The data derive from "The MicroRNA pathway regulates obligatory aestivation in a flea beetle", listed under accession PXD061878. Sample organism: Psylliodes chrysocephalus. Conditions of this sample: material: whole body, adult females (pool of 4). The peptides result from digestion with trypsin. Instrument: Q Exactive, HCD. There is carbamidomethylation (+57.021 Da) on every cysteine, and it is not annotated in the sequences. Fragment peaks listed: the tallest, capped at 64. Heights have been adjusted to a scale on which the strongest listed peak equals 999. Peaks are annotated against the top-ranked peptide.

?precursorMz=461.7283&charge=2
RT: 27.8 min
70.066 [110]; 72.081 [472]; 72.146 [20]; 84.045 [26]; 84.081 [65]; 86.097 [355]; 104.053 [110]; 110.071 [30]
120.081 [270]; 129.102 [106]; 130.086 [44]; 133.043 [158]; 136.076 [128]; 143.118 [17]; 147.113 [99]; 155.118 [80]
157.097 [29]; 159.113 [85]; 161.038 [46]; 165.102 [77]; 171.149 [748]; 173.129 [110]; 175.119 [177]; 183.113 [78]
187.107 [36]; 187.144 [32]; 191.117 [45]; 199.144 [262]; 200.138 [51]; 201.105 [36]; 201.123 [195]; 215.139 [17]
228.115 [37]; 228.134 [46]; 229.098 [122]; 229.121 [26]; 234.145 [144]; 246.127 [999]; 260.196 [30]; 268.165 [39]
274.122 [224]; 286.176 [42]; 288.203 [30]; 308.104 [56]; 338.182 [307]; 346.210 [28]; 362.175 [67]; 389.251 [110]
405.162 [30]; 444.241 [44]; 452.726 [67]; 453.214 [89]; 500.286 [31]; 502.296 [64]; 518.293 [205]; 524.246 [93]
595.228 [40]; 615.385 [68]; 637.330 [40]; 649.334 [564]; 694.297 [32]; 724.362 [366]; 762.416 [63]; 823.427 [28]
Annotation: [(84.045, "Imm-E-H2O"), (86.097, "Imm-L/I"), (104.053, "Imm-M"), (133.043, "a1"), (175.119, "y1"), (246.127, "a2"), (274.122, "b2"), (288.203, "y2"), (389.251, "y3"), (405.162, "b3"), (452.726, "precursor-H2O²⁺"), (453.214, "precursor-NH3²⁺"), (500.286, "y4-H2O"), (518.293, "y4"), (649.334, "y5"), (762.416, "y6")]
Suggested sequence: CLMETLR [99%]
Modified residues: only the fixed ones; Elemental formula: C37H67N11O12S2; Theoretical neutral mass: 921.4412 Da; Precursor mass error: +0.9 ppm; Matched intensity: 39%; Bonds covered: 6 of 6; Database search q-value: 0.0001; Organism: Psylliodes chrysocephalus
Likely also present: VVSLADYR (2+, m/z 461.76): b2 199.144, b3 286.176, y2 338.182, y4 524.246, y5 637.330, y6 724.362, y7 823.427